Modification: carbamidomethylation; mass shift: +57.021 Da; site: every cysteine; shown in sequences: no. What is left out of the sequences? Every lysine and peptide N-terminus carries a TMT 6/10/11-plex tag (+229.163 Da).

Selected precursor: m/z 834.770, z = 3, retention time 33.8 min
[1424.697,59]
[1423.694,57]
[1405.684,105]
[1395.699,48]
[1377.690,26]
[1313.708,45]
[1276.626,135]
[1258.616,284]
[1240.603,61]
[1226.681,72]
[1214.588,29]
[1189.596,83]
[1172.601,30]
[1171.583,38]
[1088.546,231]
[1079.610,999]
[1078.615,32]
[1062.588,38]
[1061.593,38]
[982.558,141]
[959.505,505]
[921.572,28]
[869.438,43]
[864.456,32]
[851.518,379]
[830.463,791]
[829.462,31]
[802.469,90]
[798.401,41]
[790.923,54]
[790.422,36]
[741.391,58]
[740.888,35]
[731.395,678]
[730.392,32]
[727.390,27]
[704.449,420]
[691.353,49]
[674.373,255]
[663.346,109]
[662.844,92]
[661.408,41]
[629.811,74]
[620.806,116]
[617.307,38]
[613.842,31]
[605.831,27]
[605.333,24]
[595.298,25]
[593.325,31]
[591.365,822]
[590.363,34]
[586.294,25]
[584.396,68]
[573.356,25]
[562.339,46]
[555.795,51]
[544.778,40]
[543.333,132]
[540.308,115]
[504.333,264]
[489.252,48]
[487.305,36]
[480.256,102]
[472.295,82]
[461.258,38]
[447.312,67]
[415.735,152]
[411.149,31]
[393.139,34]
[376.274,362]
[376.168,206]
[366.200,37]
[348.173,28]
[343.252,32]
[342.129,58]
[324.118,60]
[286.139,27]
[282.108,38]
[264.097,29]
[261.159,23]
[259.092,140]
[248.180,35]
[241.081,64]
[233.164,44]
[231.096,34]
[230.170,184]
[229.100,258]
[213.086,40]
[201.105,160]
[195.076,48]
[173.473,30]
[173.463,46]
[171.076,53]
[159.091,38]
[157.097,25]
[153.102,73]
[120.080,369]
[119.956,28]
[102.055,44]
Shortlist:
* IEAMGVEETSFPMFLSQK: 99%
Chemical formula: C107[13C]8H182N22[15N]2O33S2
Explained intensity: 79%
Backbone bonds with an ion: 17 of 17
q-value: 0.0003
Observed mass: 2501.288 Da
Order not fixed by the main ion series: none
Labelled peaks:
| m/z | ion |
|---|---|
| 1079.610 | y7 |
| 591.365 | y3 |
| 830.463 | b6 |
| 731.395 | b5 |
| 959.505 | b7 |
| 704.449 | y4 |
| 851.518 | y5 |
| 120.080 | Imm-F |
| 376.274 | y1 |
| 1258.616 | b10-H2O |
| 504.333 | y2 |
| 229.100 | int PM |
| 674.373 | b4 |
| 1088.546 | b8 |
| 376.168 | int FPM |
| 230.170 | cleaved tag |
| 201.105 | int PM-CO |
| 982.558 | y6 |
| 259.092 | int EE |
| 1276.626 | b10 |
| 543.333 | b3 |
| 540.308 | y7++ |
| 1405.684 | b11-H2O |
| 802.469 | a6 |
| 1189.596 | b9 |
| 472.295 | b2 |
| 1226.681 | y8 |
| 241.081 | int EE-H2O |
| 1424.697 | b11 M+1 |
| 1423.694 | b11 |
| 489.252 | int PMFL |
| 1395.699 | a11 |
| 1313.708 | y9 |
| 233.164 | int FL-CO |
| 102.055 | Imm-E |
| 213.086 | int ET-H2O |
| 1062.588 | y7-NH3 |
| 1061.593 | y7-H2O |
| 1171.583 | b9-H2O |
| 487.305 | y2-NH3 |
| 231.096 | int ET |
| 343.252 | b1 |
| 613.842 | y8++ |
| 605.831 | y8-NH3++ M+1 |
| 286.139 | int GVE |
| 157.097 | int GV |
| 573.356 | y3-H2O |
| 605.333 | y8-NH3++ |
| 261.159 | int FL |

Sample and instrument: Sampled organism(s): Thermochaetoides thermophila. Conditions of this sample: strain: CGMCC 3.17990; material: mycelium; medium: CCM medium; time: 3 days growth; temperature: 30, 50 and 55 °C mixed in one TMT set; fraction: 7. The proteins were cleaved with trypsin. Note that the data were acquired on Q Exactive Plus with HCD fragmentation.